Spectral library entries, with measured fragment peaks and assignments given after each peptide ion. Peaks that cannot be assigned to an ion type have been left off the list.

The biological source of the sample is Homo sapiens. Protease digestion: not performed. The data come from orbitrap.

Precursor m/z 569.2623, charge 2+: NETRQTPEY
136.076=665 <immonium Y>
182.082=547 <y1+>
216.099=262 <a2+>
226.083=136 <b2-H2O+>
244.094=149 <b2+>
293.116=136 <y2-H2O+>
390.168=135 <y3-H2O+>
408.178=286 <y3+>
484.217=68 <b4-NH3+>
487.265=84 <internal-TRQT>
501.243=201 <b4+>
601.307=127 <a5+>
629.302=225 <b5+>
702.356=999 <a6+>
712.340=334 <b6-H2O+>
730.351=825 <b6+>
793.387=95 <y6+>
876.424=76 <y7-H2O+>
894.434=618 <y7+>
928.451=631 <a8+>
939.425=91 <b8-NH3+>
956.448=481 <b8+>
1023.476=66 <y8+>
Match confidence: near certain, 99%

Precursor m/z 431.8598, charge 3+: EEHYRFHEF
120.081=999 <immonium F>
136.076=135 <immonium Y>
166.087=337 <y1+>
231.099=67 <a2+>
241.083=34 <b2-H2O+>
277.120=160 <y2-H2O+>
378.142=184 <b3-H2O+>
500.228=36 <b7++>
604.300=151 <internal-HYRF>
697.309=376 <b5-H2O+>
715.325=55 <b5+>
844.376=102 <b6-H2O+>
862.387=51 <b6+>
898.419=157 <y6+>
981.435=136 <b7-H2O+>
1017.467=39 <y7-H2O+>
1035.484=73 <y7+>
Match confidence: near certain, 99%

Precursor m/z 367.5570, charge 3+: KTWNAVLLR
159.092=74 <immonium W>
175.120=486 <y1+>
271.178=159 <y2-NH3+>
288.204=276 <y2+>
372.168=46 <internal-WNA>
384.261=62 <y3-NH3+>
401.288=999 <y3+>
402.178=33 <internal-TWN>
500.357=257 <y4+>
513.247=275 <b4-NH3+>
530.274=69 <b4+>
571.396=43 <y5+>
583.301=47 <b5-H2O+>
584.284=143 <b5-NH3+>
601.311=136 <b5+>
Match confidence: near certain, 99%

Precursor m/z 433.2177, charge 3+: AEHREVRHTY
136.076=862 <immonium Y>
173.093=330 <a2+>
182.082=245 <y1+>
201.087=87 <b2+>
239.115=62 <b4-NH3++>
283.130=120 <y2+>
623.287=58 <b5+>
675.362=60 <y5+>
804.403=123 <y6+>
861.438=90 <b7-NH3+>
878.461=589 <b7+>
960.504=89 <y7+>
987.529=207 <a8+>
1015.523=179 <b8+>
1097.563=999 <y8+>
1208.596=173 <y9-H2O+>
1209.580=57 <y9-NH3+>
1226.605=509 <y9+>
Match confidence: near certain, 99%